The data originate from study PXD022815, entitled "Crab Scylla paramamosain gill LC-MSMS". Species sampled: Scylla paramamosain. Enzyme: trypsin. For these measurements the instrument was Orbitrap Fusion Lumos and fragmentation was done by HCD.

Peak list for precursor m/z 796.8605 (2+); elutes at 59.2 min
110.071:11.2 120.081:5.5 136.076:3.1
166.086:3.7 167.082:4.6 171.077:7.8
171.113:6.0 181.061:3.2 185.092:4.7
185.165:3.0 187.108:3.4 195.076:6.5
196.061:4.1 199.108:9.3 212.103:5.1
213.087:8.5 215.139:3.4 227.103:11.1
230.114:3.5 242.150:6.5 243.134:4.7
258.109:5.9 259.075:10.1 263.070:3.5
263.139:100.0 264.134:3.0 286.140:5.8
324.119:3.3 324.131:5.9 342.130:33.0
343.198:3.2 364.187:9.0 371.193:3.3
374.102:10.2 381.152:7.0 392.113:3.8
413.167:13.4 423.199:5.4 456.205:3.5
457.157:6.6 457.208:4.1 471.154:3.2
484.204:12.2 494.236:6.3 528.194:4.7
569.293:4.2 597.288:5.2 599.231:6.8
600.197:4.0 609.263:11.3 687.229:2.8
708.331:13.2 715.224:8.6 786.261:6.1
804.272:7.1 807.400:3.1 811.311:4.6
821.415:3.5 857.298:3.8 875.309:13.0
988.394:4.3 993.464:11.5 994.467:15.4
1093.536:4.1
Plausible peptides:
1. EM[Oxidation]DPEDAALLQTPF - almost certain, 99%
Mods: oxidation on M2 | Matched intensity: 56% | Bonds covered: 7 of 13 | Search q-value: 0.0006 | Measured neutral mass: 1591.706 Da | Termini: one end was not made by the enzyme
Matched peaks: 263.139 y(2), 342.130 internal DPE, 413.167 internal PEDA, 875.309 b(8), 484.204 internal PEDAA, 374.102 b(3)-H2O, 259.075 b(2)-H2O, 364.187 y(3), 715.224 b(6)-H2O, 213.087 b(2)-CH4SO, 804.272 b(7), 457.157 internal DPED, 786.261 b(7)-H2O, 258.109 internal DAA, 120.081 imm F, 597.288 internal PEDAAL, 811.311 b(8)-CH4SO, 988.394 b(9), 600.197 b(5)-H2O, 857.298 b(8)-H2O, 392.113 b(3), 166.086 y(1), 324.119 internal DPE-H2O, 371.193 internal DAAL, 343.198 internal LQT, 471.154 b(4)-H2O